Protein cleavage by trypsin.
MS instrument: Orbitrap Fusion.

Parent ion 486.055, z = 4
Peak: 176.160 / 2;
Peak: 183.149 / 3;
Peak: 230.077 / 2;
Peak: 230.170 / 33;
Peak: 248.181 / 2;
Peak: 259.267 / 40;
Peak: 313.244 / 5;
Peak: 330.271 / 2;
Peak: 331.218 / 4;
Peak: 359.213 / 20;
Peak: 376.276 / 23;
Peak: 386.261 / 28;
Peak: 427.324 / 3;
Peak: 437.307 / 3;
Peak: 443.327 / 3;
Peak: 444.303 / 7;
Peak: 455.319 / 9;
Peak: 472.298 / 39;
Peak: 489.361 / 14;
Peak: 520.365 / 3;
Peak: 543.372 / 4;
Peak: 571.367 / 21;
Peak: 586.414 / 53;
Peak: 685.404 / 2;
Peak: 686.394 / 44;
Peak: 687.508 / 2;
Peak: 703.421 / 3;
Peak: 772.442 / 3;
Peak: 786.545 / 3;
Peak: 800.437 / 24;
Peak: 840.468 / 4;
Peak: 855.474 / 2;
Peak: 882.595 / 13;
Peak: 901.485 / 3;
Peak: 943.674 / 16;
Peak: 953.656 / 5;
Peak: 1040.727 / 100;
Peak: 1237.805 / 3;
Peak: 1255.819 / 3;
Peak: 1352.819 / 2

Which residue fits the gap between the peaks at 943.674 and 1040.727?
The residue matching the gap of 97.053 is proline (P), residue mass 97.053.

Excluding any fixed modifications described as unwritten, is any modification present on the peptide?
Yes, list a TMT 6/10/11-plex tag on the N-terminus, a TMT 6/10/11-plex tag on K8 and a TMT 6/10/11-plex tag on K11.

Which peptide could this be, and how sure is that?
[+229.1629]-ELVDNTPK[+229.1629]PLK[+229.1629] (0.99)

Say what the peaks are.
| m/z | ion |
|---|---|
| 230.077 | int DN |
| 230.170 | intact tag |
| 331.218 | a1 |
| 359.213 | b1 |
| 376.276 | y1 |
| 427.324 | int PK[+229.1629]-CO |
| 444.303 | a2 |
| 455.319 | int PK[+229.1629] |
| 472.298 | b2 |
| 489.361 | y2 |
| 543.372 | a3 |
| 571.367 | b3 |
| 586.414 | y3 |
| 686.394 | b4 |
| 772.442 | a5 |
| 800.437 | b5 |
| 901.485 | b6 |
| 943.674 | y4 |
| 1040.727 | y5 |
| 1237.805 | y7-H2O |
| 1255.819 | y7 |

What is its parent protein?
Large ribosomal subunit protein bL12 (rplL, P02394), residues 88 to 98.